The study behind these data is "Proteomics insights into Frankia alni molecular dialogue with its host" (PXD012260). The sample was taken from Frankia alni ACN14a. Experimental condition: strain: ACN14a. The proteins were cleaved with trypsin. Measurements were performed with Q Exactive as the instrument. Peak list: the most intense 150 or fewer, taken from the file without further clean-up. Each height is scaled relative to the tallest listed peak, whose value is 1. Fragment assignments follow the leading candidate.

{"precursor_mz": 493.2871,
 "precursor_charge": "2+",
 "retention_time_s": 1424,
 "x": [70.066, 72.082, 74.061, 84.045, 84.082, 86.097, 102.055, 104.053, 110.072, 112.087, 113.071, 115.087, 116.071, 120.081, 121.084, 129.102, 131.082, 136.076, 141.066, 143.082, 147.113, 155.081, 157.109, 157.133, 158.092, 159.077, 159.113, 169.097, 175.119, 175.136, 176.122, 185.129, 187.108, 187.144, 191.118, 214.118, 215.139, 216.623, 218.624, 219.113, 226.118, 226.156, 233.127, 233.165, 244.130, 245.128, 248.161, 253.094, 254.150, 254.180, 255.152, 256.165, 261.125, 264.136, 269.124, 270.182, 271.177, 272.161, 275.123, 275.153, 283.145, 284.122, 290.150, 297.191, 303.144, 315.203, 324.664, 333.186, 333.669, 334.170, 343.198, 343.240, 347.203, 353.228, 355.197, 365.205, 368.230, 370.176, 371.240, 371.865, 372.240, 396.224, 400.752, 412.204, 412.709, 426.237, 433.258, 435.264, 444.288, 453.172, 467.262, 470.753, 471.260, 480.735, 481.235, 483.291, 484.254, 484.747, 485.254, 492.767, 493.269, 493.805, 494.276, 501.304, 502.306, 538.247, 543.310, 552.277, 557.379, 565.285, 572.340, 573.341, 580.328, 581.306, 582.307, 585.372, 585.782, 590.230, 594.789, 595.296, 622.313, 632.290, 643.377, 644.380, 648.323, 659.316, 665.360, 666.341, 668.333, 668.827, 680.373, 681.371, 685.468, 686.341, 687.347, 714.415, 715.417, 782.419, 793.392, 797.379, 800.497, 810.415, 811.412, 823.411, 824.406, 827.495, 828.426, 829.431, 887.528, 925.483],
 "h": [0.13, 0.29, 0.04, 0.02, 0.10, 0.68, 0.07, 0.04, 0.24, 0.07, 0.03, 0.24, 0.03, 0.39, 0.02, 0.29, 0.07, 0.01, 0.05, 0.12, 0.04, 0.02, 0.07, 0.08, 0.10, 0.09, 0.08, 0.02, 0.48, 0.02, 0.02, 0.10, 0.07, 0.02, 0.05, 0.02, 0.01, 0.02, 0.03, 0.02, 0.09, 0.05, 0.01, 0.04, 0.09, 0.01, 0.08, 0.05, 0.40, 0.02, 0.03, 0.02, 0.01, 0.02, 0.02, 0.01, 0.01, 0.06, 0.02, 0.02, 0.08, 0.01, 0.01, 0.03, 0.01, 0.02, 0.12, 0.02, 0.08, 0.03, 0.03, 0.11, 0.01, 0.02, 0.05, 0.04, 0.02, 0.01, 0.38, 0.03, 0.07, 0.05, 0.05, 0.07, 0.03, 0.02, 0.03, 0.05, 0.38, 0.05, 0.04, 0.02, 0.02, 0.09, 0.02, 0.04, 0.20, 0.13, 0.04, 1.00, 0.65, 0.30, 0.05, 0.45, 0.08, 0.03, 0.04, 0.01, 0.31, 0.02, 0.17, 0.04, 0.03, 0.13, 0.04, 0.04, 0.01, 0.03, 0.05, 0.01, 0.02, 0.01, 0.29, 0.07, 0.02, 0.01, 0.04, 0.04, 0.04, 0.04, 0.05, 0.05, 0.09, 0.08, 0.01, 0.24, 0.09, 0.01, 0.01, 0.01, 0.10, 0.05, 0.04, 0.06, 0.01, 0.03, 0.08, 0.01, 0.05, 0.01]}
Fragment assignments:
* 70.07 = P immonium
* 72.08 = V immonium
* 74.06 = T immonium
* 84.08 = K-NH3 immonium
* 86.10 = L/I immonium
* 129.10 = y1-H2O
* 131.08 = a2
* 141.07 = b2-H2O
* 147.11 = y1
* 159.08 = b2
* 214.12 = internal-AAA
* 226.12 = internal-APG
* 248.16 = y2
* 254.15 = b3-H2O
* 255.15 = b3-H2O isotope
* 256.17 = internal-LAA
* 272.16 = b3
* 315.20 = a4
* 343.20 = b4
* 355.20 = internal-PGVT
* 396.22 = b5-H2O
* 467.26 = b6-H2O
* 483.29 = y5-H2O
* 501.30 = y5
* 502.31 = y5 isotope
* 572.34 = y6
* 573.34 = y6 isotope
* 643.38 = y7
* 644.38 = y7 isotope
* 714.42 = y8
* 715.42 = y8 isotope
* 827.50 = y9
Ranking:
1) GTLAAAPGVTK	99%
Mass error: -0.8 ppm; Matched intensity: 32%; Cleavages seen: 7 of 10; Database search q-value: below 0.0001; Protein: Integral membrane transport protein cation efflux family (FRAAL4543, Q0RH48); Organism: Frankia alni; Residues the ladder does not order: G1-T2, P7-V9
Further peaks fit a co-eluting peptide: VSDKLGVIR (2+), giving y1 175.12, b2 187.11, y5 557.38, y6 685.47, y7 800.50, y8 887.53